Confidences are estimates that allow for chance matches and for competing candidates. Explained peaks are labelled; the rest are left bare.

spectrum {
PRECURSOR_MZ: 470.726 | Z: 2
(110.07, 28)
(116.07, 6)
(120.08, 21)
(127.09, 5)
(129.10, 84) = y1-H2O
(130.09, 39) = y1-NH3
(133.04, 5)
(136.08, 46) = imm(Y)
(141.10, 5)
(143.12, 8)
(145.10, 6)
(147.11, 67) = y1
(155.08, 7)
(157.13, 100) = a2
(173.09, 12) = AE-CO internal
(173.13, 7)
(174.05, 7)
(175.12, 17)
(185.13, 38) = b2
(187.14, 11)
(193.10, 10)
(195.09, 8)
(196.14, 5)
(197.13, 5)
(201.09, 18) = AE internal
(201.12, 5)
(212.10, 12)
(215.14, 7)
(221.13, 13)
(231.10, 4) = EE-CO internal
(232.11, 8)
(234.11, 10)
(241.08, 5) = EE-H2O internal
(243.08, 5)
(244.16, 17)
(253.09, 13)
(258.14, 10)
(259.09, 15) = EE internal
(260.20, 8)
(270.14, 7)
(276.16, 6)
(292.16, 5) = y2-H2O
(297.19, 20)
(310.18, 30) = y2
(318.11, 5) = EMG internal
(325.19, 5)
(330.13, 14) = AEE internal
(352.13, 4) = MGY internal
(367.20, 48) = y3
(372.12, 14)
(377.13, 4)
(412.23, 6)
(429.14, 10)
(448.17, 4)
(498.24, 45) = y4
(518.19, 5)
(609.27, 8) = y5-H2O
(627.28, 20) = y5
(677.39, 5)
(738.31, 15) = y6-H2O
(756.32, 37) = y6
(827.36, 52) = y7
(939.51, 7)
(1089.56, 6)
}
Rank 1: LAEEMGYK
Reliability: 99%
Modifications: none; Chemical formula: C41H65N9O14S; Monoisotopic mass: 939.4372 Da; Matched intensity: 66%; Backbone bonds with an ion: 7 of 7; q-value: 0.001; Order not fixed by the main ion series: none

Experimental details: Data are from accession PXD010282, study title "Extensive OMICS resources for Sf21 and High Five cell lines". Species in the dataset: Spodoptera frugiperda and Trichoplusia ni. Sample details: strain: Sf21; material: cells; extract: tryptic peptides, high pH reversed-phase prefractionated; method: MaxQuant Andromeda peak list, HCD FTMS. Protease for the digest: trypsin. Fragment m/z values are singly charged equivalents where a charge could be assigned, and as recorded otherwise.